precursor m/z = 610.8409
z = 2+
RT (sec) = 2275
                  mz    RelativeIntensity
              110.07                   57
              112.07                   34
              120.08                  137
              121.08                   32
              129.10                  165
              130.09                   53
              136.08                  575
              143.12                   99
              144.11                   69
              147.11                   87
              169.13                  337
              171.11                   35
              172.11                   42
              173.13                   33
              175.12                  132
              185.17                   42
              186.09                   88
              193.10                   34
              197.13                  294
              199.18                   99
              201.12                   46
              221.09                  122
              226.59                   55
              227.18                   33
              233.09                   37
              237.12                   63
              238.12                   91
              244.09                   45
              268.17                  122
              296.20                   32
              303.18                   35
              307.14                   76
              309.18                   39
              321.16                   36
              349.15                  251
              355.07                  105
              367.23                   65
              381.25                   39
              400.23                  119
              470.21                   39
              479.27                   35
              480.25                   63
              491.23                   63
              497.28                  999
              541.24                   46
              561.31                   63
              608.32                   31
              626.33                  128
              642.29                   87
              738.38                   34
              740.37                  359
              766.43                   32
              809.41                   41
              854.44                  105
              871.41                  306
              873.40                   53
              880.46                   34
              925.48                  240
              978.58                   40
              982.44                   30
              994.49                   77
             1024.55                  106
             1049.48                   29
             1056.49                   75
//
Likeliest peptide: VPVAIVTAYC[+57.0215]K
Match confidence: 99%
Alternative assignments: none found
Modified residues: carbamidomethylation on C10
Formula: C56H93N13O15S
Calculated mass: 1219.6635 Da
Precursor mass error: +3.1 ppm
Backbone bonds with an ion: 9 of 10
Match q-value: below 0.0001
Neutral mass: 1219.667 Da
Residues the ladder does not order: I5-V6
Peak assignments: y1 (147.11); y2 (307.14); y3 (470.21); y4 (541.24); y5 (642.29); y7 (854.44); y8 (925.48); y9 (1024.55); y10(2+) (561.31); b2 (197.13); b3 (296.20); b4 (367.23); y1-H2O (129.10); y1-NH3 (130.09); a2 (169.13); PVA internal (268.17); PVAI internal (381.25); Y immonium (136.08)

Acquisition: Sample from Arabidopsis thaliana. For digestion, trypsin was used. Data were collected with HCD fragmentation on Orbitrap Exploris 240.